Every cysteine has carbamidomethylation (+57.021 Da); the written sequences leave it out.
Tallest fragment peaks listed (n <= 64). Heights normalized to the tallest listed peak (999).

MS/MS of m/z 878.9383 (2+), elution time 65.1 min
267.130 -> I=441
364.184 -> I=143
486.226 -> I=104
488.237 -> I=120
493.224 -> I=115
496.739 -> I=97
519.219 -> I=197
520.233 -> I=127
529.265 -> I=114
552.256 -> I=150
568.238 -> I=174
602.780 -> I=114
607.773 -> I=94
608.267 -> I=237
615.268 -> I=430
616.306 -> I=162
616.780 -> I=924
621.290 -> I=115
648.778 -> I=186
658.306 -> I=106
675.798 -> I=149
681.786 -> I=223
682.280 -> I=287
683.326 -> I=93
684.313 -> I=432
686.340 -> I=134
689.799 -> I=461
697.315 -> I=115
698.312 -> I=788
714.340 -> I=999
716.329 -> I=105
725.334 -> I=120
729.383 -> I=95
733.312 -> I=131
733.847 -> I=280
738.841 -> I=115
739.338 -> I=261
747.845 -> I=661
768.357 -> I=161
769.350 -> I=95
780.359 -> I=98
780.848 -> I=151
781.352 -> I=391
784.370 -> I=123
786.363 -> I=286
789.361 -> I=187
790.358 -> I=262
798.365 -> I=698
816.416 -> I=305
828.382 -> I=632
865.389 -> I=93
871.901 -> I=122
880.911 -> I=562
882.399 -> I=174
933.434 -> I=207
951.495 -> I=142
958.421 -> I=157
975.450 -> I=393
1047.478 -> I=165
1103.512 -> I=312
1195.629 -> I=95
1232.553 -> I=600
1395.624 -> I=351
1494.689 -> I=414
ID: SFSELYTLSLQEPSR, good
Mods: none
Molecular formula: C78H121N19O27
Calculated monoisotopic mass: 1755.8679 Da
Matched intensity: 8%
Bond coverage: 5 of 14
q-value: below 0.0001
Species: Homo sapiens
Observed mass: 1755.862 Da
Assignments: 828.382 is b_7, 816.416 is y_7, 616.306 is y_5, 488.237 is y_4, 729.383 is y_6

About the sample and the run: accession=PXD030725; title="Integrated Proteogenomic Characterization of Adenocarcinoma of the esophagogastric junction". Organism of origin: Homo sapiens. Recorded for this sample: material: esophagogastric junction tissue. Digestion of the proteins employed trypsin. Data acquired on autoflex.